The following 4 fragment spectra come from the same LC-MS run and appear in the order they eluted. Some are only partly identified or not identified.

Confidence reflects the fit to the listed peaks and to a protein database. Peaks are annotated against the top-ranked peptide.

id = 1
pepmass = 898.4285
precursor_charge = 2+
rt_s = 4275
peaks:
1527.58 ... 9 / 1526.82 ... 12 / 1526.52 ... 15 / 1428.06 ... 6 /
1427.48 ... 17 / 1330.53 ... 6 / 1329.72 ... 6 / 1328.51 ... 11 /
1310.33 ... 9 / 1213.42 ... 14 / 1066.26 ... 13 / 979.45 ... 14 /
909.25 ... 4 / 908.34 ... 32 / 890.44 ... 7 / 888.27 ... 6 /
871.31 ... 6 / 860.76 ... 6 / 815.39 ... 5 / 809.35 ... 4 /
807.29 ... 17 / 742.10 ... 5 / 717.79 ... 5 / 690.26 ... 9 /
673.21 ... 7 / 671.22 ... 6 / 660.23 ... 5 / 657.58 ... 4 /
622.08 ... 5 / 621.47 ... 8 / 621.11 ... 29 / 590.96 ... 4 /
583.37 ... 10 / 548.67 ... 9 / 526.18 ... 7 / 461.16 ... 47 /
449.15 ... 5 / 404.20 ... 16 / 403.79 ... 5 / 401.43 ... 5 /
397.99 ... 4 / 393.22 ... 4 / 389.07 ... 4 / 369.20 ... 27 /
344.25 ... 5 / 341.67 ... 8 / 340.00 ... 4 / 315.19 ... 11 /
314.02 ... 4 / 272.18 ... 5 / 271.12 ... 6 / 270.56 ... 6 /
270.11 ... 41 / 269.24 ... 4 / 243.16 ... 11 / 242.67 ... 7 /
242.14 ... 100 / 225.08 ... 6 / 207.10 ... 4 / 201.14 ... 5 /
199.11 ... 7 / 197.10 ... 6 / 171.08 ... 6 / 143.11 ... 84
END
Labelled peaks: {"143.11": "a1", "171.08": "b1", "242.14": "a2", "270.11": "b2", "369.20": "b3", "404.20": "y3", "461.16": "y4", "583.37": "b5", "621.11": "y5", "807.29": "y6", "888.27": "b8", "908.34": "y7", "909.25": "y7 isotope", "979.45": "y8", "1066.26": "y9", "1213.42": "y10", "1328.51": "y11", "1427.48": "y12", "1526.52": "y13"}
Likeliest peptide: (cam)-LVVVDFSATWC(cam)GPC(cam)K, highly likely, 85%
PTMs: carbamidomethylation on the N-terminus, carbamidomethylation on C11 and carbamidomethylation on C14 | Precursor mass error: -0.5 ppm | Intensity explained: 65% | Residues whose order the peaks leave open: P13-K15

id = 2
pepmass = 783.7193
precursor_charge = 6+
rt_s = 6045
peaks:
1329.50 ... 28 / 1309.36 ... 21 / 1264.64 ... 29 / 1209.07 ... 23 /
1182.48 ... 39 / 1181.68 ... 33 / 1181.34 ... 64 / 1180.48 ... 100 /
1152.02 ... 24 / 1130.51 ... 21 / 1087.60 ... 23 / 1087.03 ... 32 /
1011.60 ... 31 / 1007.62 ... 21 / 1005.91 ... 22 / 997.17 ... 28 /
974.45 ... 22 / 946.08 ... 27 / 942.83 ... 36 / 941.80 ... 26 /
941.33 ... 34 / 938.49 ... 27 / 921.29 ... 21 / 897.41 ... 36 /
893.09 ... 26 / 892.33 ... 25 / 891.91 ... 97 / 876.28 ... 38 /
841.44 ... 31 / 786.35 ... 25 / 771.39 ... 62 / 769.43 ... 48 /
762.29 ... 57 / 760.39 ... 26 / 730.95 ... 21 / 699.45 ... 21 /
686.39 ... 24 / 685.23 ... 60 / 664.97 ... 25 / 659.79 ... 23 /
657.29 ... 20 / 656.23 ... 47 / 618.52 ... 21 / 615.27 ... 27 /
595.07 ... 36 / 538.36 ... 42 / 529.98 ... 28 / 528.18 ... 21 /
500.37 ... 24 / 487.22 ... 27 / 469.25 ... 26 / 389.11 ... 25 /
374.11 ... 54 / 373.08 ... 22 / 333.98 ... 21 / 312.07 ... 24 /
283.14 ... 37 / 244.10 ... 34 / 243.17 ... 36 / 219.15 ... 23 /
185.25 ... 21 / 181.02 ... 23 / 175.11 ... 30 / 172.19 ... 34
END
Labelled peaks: nothing assigned
Likeliest peptide: unidentified

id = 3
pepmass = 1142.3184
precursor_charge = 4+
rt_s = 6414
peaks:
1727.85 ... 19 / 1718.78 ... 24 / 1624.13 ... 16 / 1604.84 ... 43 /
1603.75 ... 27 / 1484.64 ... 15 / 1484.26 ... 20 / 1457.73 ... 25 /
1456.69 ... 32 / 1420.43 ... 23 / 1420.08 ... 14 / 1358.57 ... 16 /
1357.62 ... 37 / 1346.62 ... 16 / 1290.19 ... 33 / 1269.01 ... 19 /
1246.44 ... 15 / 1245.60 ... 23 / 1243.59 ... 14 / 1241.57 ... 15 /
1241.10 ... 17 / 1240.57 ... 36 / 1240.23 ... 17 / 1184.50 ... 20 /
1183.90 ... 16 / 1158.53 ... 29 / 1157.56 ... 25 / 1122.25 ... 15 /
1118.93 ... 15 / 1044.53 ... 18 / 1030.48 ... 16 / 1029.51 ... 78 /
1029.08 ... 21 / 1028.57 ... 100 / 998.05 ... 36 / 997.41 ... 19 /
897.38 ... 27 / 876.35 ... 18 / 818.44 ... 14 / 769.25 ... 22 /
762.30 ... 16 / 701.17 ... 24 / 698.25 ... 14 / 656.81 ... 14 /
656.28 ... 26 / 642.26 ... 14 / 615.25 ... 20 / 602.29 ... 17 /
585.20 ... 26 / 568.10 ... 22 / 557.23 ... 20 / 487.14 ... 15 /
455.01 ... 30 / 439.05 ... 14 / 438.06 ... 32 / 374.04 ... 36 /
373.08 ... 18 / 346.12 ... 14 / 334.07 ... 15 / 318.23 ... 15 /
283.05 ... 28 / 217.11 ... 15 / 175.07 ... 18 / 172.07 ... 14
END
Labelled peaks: {"175.07": "y1", "217.11": "a2", "346.12": "a3", "374.04": "b3", "642.26": "b6", "876.35": "y6 or y22^3", "897.38": "b16^2", "1028.57": "y8-H2O", "1044.53": "b18^2", "1183.90": "y20^2", "1184.50": "b11", "1240.57": "y21^2", "1290.19": "b22^2", "1456.69": "b25^2"}
Likeliest peptide: LMENGPVQALMEVHEDFFLYQSGIYSHTPVSLGRPERYR, less likely, 30%

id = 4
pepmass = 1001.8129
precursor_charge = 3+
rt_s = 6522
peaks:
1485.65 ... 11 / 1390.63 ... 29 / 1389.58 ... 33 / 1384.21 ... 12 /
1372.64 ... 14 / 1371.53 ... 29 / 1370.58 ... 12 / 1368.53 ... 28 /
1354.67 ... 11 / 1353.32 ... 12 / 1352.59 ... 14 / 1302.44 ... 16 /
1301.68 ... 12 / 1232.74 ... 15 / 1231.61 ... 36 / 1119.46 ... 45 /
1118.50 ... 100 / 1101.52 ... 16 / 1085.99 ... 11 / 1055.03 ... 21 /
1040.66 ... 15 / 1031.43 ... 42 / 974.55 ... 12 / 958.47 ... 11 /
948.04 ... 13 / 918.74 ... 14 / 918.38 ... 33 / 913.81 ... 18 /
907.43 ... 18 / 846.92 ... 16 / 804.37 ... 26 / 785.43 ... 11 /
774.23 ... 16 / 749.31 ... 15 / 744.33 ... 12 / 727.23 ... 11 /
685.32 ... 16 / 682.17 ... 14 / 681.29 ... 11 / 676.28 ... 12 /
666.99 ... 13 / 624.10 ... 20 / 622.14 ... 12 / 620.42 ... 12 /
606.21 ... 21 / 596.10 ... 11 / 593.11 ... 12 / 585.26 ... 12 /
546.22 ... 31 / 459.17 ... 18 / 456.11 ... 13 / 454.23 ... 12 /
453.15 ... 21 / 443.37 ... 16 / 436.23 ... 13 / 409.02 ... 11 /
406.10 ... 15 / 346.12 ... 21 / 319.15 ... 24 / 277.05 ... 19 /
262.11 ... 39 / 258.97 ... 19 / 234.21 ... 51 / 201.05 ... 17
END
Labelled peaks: {"234.21": "a2", "262.11": "b2", "319.15": "b3", "346.12": "y3", "459.17": "y4", "546.22": "y5", "682.17": "b6", "804.37": "y7", "918.38": "y8", "958.47": "b8", "1031.43": "y9", "1101.52": "y10-NH3", "1118.50": "y10", "1119.46": "y10 isotope", "1231.61": "y11", "1232.74": "y11 isotope", "1370.58": "b12-H2O", "1371.53": "y25^2 or b12-NH3", "1389.58": "y13", "1390.63": "y13 isotope"}
Likeliest peptide: (cam)-GFGYAEFEDLDSLLSALSLNEESLGNR, about even, 60%

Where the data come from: Digestion enzyme: trypsin. Frag. method: HCD. Fragments were measured at unit resolution, so match them within 0.5 m/z.